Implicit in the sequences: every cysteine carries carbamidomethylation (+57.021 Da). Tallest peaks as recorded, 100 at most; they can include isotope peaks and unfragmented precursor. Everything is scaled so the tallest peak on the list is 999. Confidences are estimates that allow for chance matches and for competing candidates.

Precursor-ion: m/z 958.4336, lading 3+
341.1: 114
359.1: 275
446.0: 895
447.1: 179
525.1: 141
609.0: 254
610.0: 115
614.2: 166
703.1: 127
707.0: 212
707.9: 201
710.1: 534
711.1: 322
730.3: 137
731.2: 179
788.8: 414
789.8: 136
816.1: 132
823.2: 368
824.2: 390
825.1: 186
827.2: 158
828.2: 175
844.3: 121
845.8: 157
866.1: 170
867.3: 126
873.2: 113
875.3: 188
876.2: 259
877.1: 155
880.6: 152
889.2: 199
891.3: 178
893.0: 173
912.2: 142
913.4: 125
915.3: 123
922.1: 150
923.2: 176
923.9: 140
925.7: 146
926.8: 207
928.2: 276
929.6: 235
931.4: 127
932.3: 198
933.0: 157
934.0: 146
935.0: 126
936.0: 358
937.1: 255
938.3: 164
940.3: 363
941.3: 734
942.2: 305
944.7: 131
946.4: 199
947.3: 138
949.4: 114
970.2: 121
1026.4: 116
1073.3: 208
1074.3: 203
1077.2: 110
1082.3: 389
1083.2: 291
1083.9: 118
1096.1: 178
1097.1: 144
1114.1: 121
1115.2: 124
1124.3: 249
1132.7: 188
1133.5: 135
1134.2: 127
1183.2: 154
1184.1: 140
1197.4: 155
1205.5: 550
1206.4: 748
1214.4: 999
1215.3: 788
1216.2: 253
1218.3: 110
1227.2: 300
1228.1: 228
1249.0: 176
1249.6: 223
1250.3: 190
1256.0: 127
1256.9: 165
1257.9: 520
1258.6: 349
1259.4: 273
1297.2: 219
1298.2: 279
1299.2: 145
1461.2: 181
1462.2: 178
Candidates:
#1 DSCPDKPDAQIWYNSCLLTYSPDK | 0.99
Molecular formula: C125H185N31O43S2 | Monoisotopic mass: 2872.2684 Da | Explained intensity: 33% | Backbone bonds with an ion: 13 of 23 | Precursor neutral mass: 2872.279 Da | Order not shown by the fragments: D1-C3, P4-K6, P7-A9, Q10-I11, C16-L17, P22-K24
Labelled peaks: 359.1 y3, 446.0 y4, 447.1 y4+i, 609.0 y5, 610.0 y5+i, 614.2 b11(2+), 703.1 b6, 707.0 b12(2+), 710.1 y6, 711.1 y6+i, 731.2 y12(2+), 788.8 b13(2+), 823.2 y7, 824.2 y13(2+), 845.8 b14(2+), 889.2 b15(2+), 944.7 y15(2+), 1082.3 b18(2+), 1205.5 b20-H2O(2+), 1214.4 b20(2+), 1249.0 b21-H2O(2+), 1256.0 y21(2+), 1257.9 b21(2+)

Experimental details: Digestion was done with trypsin. MS2 fragmentation method: CID. Fragment m/z values are accurate only to about 0.5.